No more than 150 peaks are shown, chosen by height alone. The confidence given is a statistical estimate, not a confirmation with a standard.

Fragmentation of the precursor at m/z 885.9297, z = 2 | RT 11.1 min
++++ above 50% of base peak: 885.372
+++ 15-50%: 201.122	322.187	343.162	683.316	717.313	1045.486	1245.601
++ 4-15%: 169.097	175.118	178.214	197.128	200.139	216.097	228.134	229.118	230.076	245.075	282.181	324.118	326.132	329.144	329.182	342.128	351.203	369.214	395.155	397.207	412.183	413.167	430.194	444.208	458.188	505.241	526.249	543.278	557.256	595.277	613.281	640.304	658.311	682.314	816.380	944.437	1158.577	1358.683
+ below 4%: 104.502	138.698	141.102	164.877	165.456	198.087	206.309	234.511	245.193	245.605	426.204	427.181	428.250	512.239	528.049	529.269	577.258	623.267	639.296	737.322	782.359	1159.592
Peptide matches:
1) EDPALSITQVPDASGDR (prob. 99%)
Modifications: none | Monoisotopic mass: 1769.8432 Da | Precursor error: +0.9 ppm | Bond coverage: 10 of 16 | Observed mass: 1769.845 Da | Residues whose order the peaks leave open: E1-D2, P11-D16
Annotation:
y12+: 1245.60
y7+: 717.31
y10+: 1045.49
y1+: 175.12
b4-H2O+: 395.16
b3-H2O+: 324.12
b5+: 526.25
internal ASG: 216.10
b4+: 413.17
y9+: 944.44
y8+: 816.38
internal PAL: 282.18
internal TQV: 329.18
y11+: 1158.58
b2+: 245.08
b6+: 613.28
y13+: 1358.68
internal PALS: 369.21
b3+: 342.13
internal DPAL: 397.21
internal ASG-H2O: 198.09

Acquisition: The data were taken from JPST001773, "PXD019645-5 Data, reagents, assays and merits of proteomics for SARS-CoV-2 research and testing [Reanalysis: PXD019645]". Protease used: trypsin. Spectra from Orbitrap Fusion Lumos.